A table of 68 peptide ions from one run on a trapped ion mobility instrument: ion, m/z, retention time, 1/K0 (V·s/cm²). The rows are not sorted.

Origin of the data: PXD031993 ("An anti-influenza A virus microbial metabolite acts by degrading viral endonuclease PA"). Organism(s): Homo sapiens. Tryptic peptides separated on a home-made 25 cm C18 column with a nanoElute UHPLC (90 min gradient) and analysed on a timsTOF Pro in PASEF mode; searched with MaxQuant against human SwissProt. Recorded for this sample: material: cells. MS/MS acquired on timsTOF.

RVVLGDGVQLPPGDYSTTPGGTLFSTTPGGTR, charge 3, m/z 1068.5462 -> 1/K0 1.079, RT 65.9 min
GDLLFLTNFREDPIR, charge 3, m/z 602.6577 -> 1/K0 0.882, RT 71.4 min
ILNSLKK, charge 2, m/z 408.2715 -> 1/K0 0.781, RT 9.3 min
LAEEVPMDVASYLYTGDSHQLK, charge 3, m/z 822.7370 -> 1/K0 0.951, RT 57.3 min
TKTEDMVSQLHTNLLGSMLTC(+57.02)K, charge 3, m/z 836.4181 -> 1/K0 0.987, RT 63.2 min
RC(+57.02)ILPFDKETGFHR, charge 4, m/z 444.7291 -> 1/K0 0.764, RT 31.3 min
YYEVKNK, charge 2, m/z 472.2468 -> 1/K0 0.834, RT 13.3 min
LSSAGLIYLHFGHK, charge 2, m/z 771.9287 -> 1/K0 1.116, RT 47.8 min
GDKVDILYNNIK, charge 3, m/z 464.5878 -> 1/K0 0.810, RT 35.3 min
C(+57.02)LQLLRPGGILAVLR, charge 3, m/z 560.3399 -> 1/K0 0.869, RT 77.4 min
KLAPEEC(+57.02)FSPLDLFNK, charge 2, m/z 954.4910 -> 1/K0 1.177, RT 70.5 min
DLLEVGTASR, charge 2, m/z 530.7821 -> 1/K0 0.866, RT 36.4 min
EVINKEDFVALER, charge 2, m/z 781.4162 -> 1/K0 1.040, RT 41.5 min
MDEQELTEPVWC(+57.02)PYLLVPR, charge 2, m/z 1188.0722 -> 1/K0 1.282, RT 84.1 min
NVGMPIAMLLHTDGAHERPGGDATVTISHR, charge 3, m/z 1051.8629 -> 1/K0 1.142, RT 53.4 min
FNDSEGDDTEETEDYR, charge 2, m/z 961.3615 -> 1/K0 1.097, RT 17.9 min
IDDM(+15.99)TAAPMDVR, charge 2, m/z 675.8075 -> 1/K0 0.940, RT 25.4 min
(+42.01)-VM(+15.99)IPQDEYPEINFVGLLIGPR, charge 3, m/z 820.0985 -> 1/K0 0.982, RT 84.6 min
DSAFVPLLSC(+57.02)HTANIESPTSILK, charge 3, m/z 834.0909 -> 1/K0 0.952, RT 75.2 min
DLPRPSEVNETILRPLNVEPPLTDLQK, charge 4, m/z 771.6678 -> 1/K0 0.853, RT 71.7 min
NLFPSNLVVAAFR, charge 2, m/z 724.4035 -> 1/K0 0.978, RT 81.4 min
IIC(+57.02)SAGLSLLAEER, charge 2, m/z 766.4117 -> 1/K0 1.112, RT 59.6 min
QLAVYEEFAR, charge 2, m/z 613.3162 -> 1/K0 0.940, RT 48.1 min
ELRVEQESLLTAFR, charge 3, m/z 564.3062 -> 1/K0 0.852, RT 58.5 min
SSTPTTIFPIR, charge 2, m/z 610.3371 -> 1/K0 0.919, RT 51.4 min
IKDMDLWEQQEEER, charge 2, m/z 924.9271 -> 1/K0 1.108, RT 36.6 min
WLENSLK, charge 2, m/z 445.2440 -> 1/K0 0.821, RT 30.7 min
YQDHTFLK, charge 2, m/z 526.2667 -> 1/K0 0.870, RT 16.1 min
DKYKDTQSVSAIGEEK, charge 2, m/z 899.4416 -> 1/K0 1.079, RT 12.4 min
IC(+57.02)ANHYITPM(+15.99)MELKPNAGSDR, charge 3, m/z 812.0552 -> 1/K0 0.965, RT 34.1 min
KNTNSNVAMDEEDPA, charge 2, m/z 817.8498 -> 1/K0 1.023, RT 15.0 min
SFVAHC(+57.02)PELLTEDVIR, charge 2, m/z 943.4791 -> 1/K0 1.159, RT 55.1 min
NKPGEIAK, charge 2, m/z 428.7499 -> 1/K0 0.831, RT 6.6 min
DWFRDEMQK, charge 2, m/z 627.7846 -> 1/K0 0.923, RT 36.4 min
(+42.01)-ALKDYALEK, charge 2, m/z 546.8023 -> 1/K0 0.900, RT 35.9 min
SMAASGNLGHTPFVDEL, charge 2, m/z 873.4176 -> 1/K0 1.117, RT 61.0 min
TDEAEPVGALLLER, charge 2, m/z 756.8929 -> 1/K0 1.039, RT 61.1 min
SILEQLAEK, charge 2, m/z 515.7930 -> 1/K0 0.858, RT 44.7 min
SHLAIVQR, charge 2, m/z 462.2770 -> 1/K0 0.837, RT 12.6 min
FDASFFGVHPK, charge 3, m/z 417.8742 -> 1/K0 0.775, RT 49.1 min
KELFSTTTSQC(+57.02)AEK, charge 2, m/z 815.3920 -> 1/K0 1.048, RT 15.8 min
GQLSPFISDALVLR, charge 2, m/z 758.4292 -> 1/K0 1.051, RT 77.4 min
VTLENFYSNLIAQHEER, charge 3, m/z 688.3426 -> 1/K0 0.937, RT 66.1 min
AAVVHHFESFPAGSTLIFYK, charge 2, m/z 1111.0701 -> 1/K0 1.294, RT 56.3 min
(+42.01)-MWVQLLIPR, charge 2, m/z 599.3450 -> 1/K0 0.927, RT 87.6 min
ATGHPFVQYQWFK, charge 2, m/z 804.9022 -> 1/K0 1.064, RT 50.4 min
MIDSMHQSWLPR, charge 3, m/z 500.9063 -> 1/K0 0.813, RT 42.5 min
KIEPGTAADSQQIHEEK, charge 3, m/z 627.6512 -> 1/K0 0.958, RT 8.9 min
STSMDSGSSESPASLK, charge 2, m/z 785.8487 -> 1/K0 1.009, RT 16.6 min
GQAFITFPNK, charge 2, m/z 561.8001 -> 1/K0 0.897, RT 45.2 min
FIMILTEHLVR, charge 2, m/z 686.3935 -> 1/K0 1.026, RT 63.5 min
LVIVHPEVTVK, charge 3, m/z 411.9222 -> 1/K0 0.818, RT 35.5 min
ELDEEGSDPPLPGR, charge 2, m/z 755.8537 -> 1/K0 1.008, RT 29.9 min
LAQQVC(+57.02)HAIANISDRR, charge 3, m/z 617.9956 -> 1/K0 0.910, RT 30.6 min
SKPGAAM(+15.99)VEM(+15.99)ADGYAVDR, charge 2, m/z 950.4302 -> 1/K0 1.121, RT 18.6 min
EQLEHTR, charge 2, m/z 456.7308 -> 1/K0 0.813, RT 6.6 min
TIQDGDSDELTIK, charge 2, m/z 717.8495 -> 1/K0 0.990, RT 29.5 min
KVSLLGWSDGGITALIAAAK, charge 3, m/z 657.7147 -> 1/K0 0.894, RT 81.7 min
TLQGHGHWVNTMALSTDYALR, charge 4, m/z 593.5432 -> 1/K0 0.905, RT 47.0 min
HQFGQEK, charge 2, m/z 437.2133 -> 1/K0 0.796, RT 6.6 min
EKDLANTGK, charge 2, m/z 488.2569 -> 1/K0 0.817, RT 6.7 min
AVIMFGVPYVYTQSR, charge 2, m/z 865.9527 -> 1/K0 1.100, RT 74.9 min
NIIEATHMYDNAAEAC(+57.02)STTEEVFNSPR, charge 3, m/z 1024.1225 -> 1/K0 1.239, RT 58.0 min
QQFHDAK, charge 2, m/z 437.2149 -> 1/K0 0.793, RT 5.1 min
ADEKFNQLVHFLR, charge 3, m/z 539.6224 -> 1/K0 0.857, RT 52.7 min
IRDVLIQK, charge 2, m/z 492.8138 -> 1/K0 0.852, RT 18.6 min
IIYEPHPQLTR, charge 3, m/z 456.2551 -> 1/K0 0.837, RT 28.0 min
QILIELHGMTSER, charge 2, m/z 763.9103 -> 1/K0 1.058, RT 44.9 min